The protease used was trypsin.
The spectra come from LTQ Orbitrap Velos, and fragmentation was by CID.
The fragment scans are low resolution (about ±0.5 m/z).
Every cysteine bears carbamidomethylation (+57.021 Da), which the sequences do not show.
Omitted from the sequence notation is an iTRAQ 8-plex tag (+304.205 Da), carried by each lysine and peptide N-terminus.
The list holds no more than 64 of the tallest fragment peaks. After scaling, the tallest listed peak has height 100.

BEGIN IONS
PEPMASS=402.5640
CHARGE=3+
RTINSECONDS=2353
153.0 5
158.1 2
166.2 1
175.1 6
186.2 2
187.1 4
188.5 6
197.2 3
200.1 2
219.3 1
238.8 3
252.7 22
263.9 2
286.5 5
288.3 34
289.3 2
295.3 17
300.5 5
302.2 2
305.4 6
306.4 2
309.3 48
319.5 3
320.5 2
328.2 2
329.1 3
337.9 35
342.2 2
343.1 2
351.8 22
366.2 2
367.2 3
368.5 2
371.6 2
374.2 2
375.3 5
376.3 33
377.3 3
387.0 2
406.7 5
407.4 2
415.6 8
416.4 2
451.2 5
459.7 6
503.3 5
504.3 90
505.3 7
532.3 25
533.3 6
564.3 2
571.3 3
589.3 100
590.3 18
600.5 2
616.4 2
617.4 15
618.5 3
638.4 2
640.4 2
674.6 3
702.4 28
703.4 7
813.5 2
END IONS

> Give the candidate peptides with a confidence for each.
#1 AQLGEDIR (prob. 99%)

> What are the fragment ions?
175.1  y1
252.7  b2++
288.3  y2
295.3  y5++
309.3  b3++
337.9  b4++
351.8  y6++
376.3  b1
377.3  b1 isotope
459.7  b6++
504.3  b2
505.3  b2 isotope
532.3  y4
533.3  y4 isotope
571.3  y5-H2O
589.3  y5
590.3  y5 isotope
617.4  b3
618.5  b3 isotope
674.6  b4
702.4  y6
703.4  y6 isotope